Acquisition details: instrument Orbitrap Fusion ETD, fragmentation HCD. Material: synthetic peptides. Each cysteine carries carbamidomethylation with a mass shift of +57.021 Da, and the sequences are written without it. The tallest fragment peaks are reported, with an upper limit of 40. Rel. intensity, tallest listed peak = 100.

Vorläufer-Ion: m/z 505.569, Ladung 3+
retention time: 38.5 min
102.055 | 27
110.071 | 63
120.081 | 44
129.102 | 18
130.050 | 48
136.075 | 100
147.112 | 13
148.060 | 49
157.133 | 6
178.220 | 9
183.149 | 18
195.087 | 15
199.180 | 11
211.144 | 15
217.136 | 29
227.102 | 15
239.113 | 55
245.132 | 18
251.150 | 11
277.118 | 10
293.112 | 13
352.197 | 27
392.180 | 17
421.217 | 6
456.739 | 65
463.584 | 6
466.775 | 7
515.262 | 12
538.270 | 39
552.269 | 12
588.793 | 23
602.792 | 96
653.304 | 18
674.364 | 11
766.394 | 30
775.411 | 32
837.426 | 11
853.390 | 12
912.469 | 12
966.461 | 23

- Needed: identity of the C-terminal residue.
  Glutamate, E.

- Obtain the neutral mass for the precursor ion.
  (m/z − 1.00728) × 3 = 1513.685 Da.

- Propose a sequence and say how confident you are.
  THLYFLHYEYE (0.99)

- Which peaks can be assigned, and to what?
  136.075 -> Imm-Y, 602.792 -> b9²⁺, 456.739 -> b7²⁺, 110.071 -> Imm-H, 239.113 -> b2, 148.060 -> y1, 130.050 -> y1-H2O, 120.081 -> Imm-F, 538.270 -> b8²⁺, 775.411 -> b6, 102.055 -> Imm-E, 352.197 -> b3, 293.112 -> y2-H2O, 515.262 -> b4, 912.469 -> b7, 251.150 -> HL internal

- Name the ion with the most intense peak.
  The annotation at m/z 136.075 is Imm-Y, which stands for the immonium ion of tyrosine.